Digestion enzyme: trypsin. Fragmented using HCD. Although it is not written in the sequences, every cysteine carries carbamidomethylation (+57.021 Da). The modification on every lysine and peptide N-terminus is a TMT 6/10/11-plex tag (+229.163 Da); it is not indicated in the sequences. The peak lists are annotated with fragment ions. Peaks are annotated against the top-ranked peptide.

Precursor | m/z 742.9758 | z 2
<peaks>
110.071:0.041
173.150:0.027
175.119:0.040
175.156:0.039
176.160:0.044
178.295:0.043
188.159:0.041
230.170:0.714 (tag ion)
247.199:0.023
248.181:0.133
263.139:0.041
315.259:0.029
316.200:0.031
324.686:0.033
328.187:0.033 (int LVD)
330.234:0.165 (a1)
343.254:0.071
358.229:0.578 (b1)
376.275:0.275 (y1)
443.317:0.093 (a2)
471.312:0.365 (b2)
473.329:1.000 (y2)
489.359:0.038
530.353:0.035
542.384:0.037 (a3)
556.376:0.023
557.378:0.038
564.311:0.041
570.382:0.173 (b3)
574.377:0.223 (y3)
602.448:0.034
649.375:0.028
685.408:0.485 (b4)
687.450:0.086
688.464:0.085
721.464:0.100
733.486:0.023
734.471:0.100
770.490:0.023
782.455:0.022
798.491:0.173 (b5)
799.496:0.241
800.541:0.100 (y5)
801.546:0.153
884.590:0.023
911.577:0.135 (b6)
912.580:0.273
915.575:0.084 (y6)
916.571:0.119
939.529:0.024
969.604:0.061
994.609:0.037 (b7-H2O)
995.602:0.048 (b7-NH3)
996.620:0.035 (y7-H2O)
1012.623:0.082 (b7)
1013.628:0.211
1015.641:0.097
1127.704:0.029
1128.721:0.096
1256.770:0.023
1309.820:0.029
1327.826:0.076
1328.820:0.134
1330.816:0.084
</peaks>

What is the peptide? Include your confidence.
- QLVDLLTPK (99%)

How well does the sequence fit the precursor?
The m/z calculates to 742.9763, so the error is -0.6 ppm.

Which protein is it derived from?
IQ calmodulin-binding motif-containing protein 1 (Iqcb1, Q8BP00, Mus musculus), residues 276 to 284.

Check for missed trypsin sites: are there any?
No missed cleavages.

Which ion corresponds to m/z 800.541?
Identity of m/z 800.541: y5 - the last 5 residues (LLTPK), charge 1+.